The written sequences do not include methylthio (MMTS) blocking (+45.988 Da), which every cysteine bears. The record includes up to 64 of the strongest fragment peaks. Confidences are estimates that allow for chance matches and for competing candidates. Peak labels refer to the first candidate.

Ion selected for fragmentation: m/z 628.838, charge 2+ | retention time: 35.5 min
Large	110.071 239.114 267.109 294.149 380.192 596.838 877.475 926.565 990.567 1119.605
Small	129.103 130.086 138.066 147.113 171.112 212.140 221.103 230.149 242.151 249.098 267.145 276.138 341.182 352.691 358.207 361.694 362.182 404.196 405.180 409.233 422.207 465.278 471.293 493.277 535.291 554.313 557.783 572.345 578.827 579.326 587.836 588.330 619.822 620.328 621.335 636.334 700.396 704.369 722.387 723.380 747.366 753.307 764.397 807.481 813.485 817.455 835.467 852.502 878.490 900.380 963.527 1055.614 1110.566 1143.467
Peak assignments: y1 at 147.113; y2 at 294.149; y3 at 422.207; y4 at 535.291; y5 at 636.334; y6 at 764.397; y7 at 877.475; y8 at 990.567; y9 at 1119.605; b2 at 267.109; b3 at 380.192; b4 at 493.277; b5 at 621.335; b6 at 722.387; b6++ at 361.694; b7 at 835.467; b8 at 963.527; b9 at 1110.566; y1-H2O at 129.103; y1-NH3 at 130.086; y2-CH4SO at 230.149; y2-H2O at 276.138; y3-CH4SO at 358.207; y3-H2O at 404.196; y3-NH3 at 405.180; y4-CH4SO at 471.293; y6-CH4SO at 700.396; y6-NH3 at 747.366; y7-CH4SO at 813.485; y8-CH4SO at 926.565; y9-CH4SO at 1055.614; b2-H2O at 249.098; b3-H2O at 362.182; b6-H2O at 704.369; b6-H2O++ at 352.691; b7-H2O at 817.455; b7-H2O++ at 409.233; a2 at 239.114; prec-CH4SO++ at 596.838; prec-NH3++ at 620.328; IQ internal at 242.151; immonium H at 110.071
Likeliest peptide: HEIIQTLQM(ox)K
ID confidence: 99%
Modifications: oxidation on M9; Molecular formula: C54H93N15O17S; Monoisotopic mass: 1255.6595 Da; Bond coverage: 9 of 9; Protein's organism: Rattus norvegicus; Neutral mass: 1255.661 Da

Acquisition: The biological material was derived from Rattus norvegicus. Conditions of this sample: strain: BXH6 recombinant inbred; material: liver; genotype: Tuft1 nonsense mutant. Protein cleavage by trypsin. MS instrument: Orbitrap Exploris 480 | fragmentation: HCD.